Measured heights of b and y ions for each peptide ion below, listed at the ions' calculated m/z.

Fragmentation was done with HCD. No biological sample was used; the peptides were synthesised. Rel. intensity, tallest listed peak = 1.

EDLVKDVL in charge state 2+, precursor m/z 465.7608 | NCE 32
132.102:1.00 y1
245.077:0.25 b2
358.161:0.13 b3
474.292:0.50 y4
573.361:0.31 y5
700.351:0.14 b6
799.420:0.08 b7

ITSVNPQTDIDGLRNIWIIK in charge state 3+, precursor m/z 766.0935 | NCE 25
147.113:0.04 y1
187.144:0.12 y3++
215.139:0.17 b2
260.197:0.02 y2
302.171:0.03 b3
401.239:0.05 b4
515.282:0.12 b5
556.851:0.04 y9++
670.906:0.01 y11++
728.420:0.07 y12++
778.943:0.05 y13++
842.973:0.04 y14++
869.460:0.02 b16++
891.499:1.00 y15++
948.521:0.61 y16++
998.055:0.13 y17++
1041.571:0.47 y18++
1075.584:0.02 b19++
1092.095:0.13 y19++
1112.694:0.02 y9

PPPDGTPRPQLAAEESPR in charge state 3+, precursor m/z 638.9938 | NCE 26
195.113:0.09 b2
754.894:0.27 y14++
812.408:0.09 y15++
860.934:1.00 y16++
909.461:0.18 y17++

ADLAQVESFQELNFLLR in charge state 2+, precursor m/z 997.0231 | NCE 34
175.119:0.33 y1
187.071:0.11 b2
288.203:0.18 y2
300.155:1.00 b3
371.193:0.49 b4
401.287:0.18 y3
499.251:0.22 b5
548.355:0.15 y4
598.320:0.10 b6
662.398:0.19 y5
727.362:0.03 b7
775.482:0.22 y6
814.394:0.01 b8
904.525:0.19 y7
1032.584:0.25 y8
1179.652:0.22 y9
1266.684:0.56 y10
1395.727:0.80 y11
1494.795:0.44 y12
1622.854:0.11 y13
1693.891:0.03 y14

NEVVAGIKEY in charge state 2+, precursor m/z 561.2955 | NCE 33
182.081:0.09 y1
244.093:1.00 b2
311.124:0.02 y2
343.161:0.69 b3
439.219:0.47 y3
442.230:0.06 b4
513.267:0.01 b5
552.303:0.05 y4
609.324:0.18 y5
680.361:0.33 y6
779.430:0.32 y7
878.498:0.17 y8
940.510:0.02 b9

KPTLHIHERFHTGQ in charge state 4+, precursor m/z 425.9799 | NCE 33
147.076:1.00 y1
204.098:0.28 y2
226.155:0.14 b2
289.176:0.05 b5++
305.146:0.11 y3
327.203:0.02 b3
373.191:0.01 y6++
421.211:0.04 y10+++
437.712:0.02 y7++
440.287:0.09 b4
458.906:0.01 y11+++
466.258:0.10 b11+++
492.588:0.05 y12+++
499.941:0.01 b12+++
506.241:0.21 y8++
518.948:0.16 b13+++
524.939:0.35 y13+++
556.820:0.02 b9++
562.783:0.13 y9++
577.346:0.09 b5
589.273:0.02 y5
630.354:0.03 b10++
631.313:0.19 y10++
687.855:0.15 y11++
698.883:0.04 b11++
738.379:0.20 y12++
745.374:0.03 y6
874.417:0.04 y7
1011.476:0.11 y8
1124.560:0.02 y9

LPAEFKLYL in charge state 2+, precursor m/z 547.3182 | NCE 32
132.102:0.06 y1
211.144:0.10 b2
282.181:0.03 b3
295.165:0.16 y2
343.697:0.02 b6++
400.239:0.01 b7++
411.224:0.26 b4
481.771:0.04 b8++
490.776:1.00 y8++
536.344:0.06 y4
558.292:0.02 b5
683.413:0.11 y5
686.387:0.18 b6
799.471:0.05 b7
812.455:0.14 y6
883.492:0.23 y7
962.535:0.02 b8
980.545:0.10 y8

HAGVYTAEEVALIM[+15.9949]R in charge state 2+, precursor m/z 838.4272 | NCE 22
209.103:1.00 b2
266.125:0.13 b3
365.193:0.67 b4
435.238:0.13 y3
528.257:0.24 b5
548.323:0.11 y4
619.360:0.20 y5
629.304:0.13 b6
700.341:0.09 b7
718.428:0.09 y6
847.471:0.09 y7
958.427:0.11 b9
976.513:0.22 y8
1047.550:0.18 y9
1057.495:0.13 b10
1128.532:0.13 b11
1148.598:0.36 y10
1241.616:0.16 b12
1311.661:0.76 y11
1354.700:0.09 b13
1410.730:0.07 y12
1467.751:0.93 y13
1538.788:0.15 y14

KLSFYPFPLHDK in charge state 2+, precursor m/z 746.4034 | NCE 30
147.113:0.12 y1
242.186:0.16 b2
262.140:0.17 y2
329.218:0.05 b3
399.199:0.27 y3
476.287:0.04 b4
508.764:0.03 y8++
609.336:0.50 y5
639.350:0.25 b5
673.351:0.17 b11++
756.404:0.06 y6
853.457:1.00 y7
883.471:0.11 b7
1016.520:0.28 y8
1093.608:0.19 b9
1163.588:0.13 y9
1230.667:0.12 b10
1250.620:0.64 y10
1363.704:0.16 y11

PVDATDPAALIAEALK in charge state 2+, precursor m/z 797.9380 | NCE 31
147.113:0.08 y1
197.128:0.38 b2
260.197:0.06 y2
312.155:0.65 b3
331.234:0.08 y3
383.193:0.30 b4
460.277:0.09 y4
484.240:0.10 b5
498.808:0.05 y10++
531.314:0.18 y5
599.267:0.43 b6
644.398:0.13 y6
757.482:0.08 y7
767.357:0.02 b8
828.519:0.09 y8
838.394:0.06 b9
899.556:0.05 y9
951.478:0.08 b10
996.609:1.00 y10
1064.562:0.02 b11
1111.636:0.27 y11
1212.683:0.26 y12
1264.642:0.02 b13
1283.721:0.13 y13
1398.747:0.40 y14
1497.816:0.06 y15

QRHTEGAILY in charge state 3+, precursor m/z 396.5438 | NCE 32
182.081:0.77 y1
262.140:0.05 b4++
285.167:0.04 b2
295.165:0.05 y2
326.662:0.09 b5++
355.172:0.78 b6++
390.691:0.69 b7++
422.226:0.08 b3
447.233:0.03 b8++
523.274:0.02 b4
652.316:0.07 b5
709.338:0.19 b6
780.375:1.00 b7
893.459:0.16 b8